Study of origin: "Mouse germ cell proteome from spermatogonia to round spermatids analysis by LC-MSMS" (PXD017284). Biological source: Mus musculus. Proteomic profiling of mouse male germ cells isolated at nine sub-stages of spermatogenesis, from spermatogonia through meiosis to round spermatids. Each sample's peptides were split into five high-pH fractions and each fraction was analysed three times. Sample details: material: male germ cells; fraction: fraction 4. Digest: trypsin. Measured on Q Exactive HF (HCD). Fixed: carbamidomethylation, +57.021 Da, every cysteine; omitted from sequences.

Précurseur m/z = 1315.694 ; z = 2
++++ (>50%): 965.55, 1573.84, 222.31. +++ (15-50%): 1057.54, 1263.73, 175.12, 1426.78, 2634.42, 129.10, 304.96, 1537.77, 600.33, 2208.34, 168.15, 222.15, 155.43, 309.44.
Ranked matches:
1. KLKDDQTLDFYGIQPGSTVHVLR	90%
PTMs: none | Calculated mass: 2629.3864 Da | Protein match: Ubiquitin-like protein 7 (Ubl7, Q91W67) | Protein positions: 69-91 | Observed mass: 2629.373 Da
Ions assigned:
y1	175.12
y9	965.55
y12	1263.73
y13	1426.78
y14	1573.84
b5	600.33
b9	1057.54
b13	1537.77